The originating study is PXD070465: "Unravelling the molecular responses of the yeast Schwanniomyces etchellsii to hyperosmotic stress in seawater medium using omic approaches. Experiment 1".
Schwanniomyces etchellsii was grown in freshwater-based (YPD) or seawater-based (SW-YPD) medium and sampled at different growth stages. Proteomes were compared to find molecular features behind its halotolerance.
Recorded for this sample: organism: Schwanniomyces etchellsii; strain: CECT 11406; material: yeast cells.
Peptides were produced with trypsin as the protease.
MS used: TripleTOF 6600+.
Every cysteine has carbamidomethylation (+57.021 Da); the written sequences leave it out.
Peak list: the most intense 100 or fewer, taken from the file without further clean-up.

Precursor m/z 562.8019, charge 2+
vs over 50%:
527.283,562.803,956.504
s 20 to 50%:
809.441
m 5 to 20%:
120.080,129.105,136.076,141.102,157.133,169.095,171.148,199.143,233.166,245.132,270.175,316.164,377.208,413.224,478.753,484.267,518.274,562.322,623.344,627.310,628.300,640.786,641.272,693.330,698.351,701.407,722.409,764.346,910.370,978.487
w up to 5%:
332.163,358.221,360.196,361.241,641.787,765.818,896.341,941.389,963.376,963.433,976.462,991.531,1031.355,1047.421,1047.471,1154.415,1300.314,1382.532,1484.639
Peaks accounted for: y3 +LTK at 361.241 | y5 +FD at 623.344 | y6 +V at 722.409 | y7 +S at 809.441 | y8 +F at 956.504 | y8^2+ at 478.753 | y9^2+ +P at 527.283 | b2 +AP at 169.095 | b3 +F at 316.164 | b7 at 764.346 | b9 +LT at 978.487 | y9-18^2+ at 518.274 | a2 at 141.102 | precursor^2+ at 562.803 | imm F at 120.080
Likeliest peptide: APFSVFDLTK
Certainty: 99%
Runners-up: none found
Matched intensity: 63%
Backbone bonds with an ion: 7 of 9
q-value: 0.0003
Observed mass: 1123.589 Da